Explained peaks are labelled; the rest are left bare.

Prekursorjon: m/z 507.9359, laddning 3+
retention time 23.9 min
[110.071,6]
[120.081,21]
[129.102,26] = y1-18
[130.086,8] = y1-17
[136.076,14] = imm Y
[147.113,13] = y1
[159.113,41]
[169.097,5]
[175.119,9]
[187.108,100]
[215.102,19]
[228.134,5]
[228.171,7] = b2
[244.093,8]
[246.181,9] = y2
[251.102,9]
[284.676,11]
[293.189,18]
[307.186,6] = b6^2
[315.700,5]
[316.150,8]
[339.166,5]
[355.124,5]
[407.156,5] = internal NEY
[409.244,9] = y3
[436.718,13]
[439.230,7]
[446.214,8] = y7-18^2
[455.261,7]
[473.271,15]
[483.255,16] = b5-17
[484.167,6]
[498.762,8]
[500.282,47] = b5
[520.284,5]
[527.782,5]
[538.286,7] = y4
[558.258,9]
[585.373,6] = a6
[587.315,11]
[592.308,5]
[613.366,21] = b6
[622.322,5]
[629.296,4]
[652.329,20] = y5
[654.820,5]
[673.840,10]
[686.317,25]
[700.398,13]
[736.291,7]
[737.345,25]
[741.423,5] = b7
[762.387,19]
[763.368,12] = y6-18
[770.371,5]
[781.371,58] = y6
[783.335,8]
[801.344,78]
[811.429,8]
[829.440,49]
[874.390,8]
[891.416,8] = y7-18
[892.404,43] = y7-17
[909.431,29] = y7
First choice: VKGTNIQENEYVK
ID confidence: very strong
Molecular formula: C66H108N18O23
Error: +1.6 ppm
Matched intensity: 37%
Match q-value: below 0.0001
From protein: Protein pelota homolog (PELO, Q9BRX2)
Taxon: Homo sapiens

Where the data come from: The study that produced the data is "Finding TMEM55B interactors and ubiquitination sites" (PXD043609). The sample was taken from Homo sapiens. Conditions of this sample: strain: U2OS; material: cells; genotype: overexpression of TMEM55B-GFP; extract: GFP immunoprecipitation, gel bands. Protein digestion was performed with trypsin. Acquisition: HCD on Orbitrap Fusion Lumos.